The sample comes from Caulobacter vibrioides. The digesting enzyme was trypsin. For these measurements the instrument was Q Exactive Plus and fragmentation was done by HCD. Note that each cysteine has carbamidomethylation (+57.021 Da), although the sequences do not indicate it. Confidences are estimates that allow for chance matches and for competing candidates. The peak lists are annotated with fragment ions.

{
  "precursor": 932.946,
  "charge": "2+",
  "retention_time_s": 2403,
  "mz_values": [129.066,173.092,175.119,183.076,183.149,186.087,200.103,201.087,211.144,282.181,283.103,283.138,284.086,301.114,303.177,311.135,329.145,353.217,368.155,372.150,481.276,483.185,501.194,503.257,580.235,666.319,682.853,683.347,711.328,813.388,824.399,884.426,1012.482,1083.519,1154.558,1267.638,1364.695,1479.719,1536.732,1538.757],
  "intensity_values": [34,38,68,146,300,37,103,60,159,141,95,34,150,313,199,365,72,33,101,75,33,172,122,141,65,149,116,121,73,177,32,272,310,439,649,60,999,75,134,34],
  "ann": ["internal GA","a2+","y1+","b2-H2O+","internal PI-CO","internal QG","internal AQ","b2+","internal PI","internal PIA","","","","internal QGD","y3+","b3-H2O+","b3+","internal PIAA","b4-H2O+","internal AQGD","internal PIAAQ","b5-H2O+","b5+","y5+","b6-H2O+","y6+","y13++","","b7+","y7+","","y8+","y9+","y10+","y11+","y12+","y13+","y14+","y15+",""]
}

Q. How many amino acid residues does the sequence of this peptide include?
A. The peptide is 18 residues long.

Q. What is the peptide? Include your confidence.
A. {"EAQGDPIAAQAFYAEGAR": 0.99}

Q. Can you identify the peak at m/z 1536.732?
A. m/z 1536.732, ion y15+, the last 15 residues (GDPIAAQAFYAEGAR), charge 1+.

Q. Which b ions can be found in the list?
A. b2, b3, b5 and b7.

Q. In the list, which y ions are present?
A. y1, y3, y5, y6, y7, y8, y9, y10, y11, y12, y13, y14 and y15.

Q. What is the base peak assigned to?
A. m/z 1364.695 = y13+; the last 13 residues (PIAAQAFYAEGAR), charge 1+.